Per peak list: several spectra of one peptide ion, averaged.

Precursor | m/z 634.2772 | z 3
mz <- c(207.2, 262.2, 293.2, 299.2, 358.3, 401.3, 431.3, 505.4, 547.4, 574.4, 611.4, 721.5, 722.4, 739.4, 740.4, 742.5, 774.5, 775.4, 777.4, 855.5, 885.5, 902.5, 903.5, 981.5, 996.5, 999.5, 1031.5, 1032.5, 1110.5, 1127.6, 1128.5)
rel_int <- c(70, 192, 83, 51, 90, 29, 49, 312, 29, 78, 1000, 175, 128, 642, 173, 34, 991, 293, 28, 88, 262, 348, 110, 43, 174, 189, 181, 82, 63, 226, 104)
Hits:
* KFNDSFMEQYEGYSR [0.99]
Calculated monoisotopic mass: 1899.8098 Da
Bonds covered: 7 of 14
Fragment annotation: 262.2 -> y2, 611.4 -> y5, 774.5 -> y6, 902.5 -> y7, 1031.5 -> y8, 505.4 -> b4, 739.4 -> b6, 999.5 -> b8, 1127.6 -> b9, 885.5 -> y7-NH3, 574.4 -> b5-H2O, 721.5 -> b6-H2O, 981.5 -> b8-H2O, 1110.5 -> b9-NH3, 740.4 -> b6 isotope, 775.4 -> y6 isotope, 903.5 -> y7 isotope, 1032.5 -> y8 isotope, 1128.5 -> b9 isotope

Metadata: Sample origin: Zea mays. Fragmentation | HCD. Fragment m/z values are accurate only to about 0.5.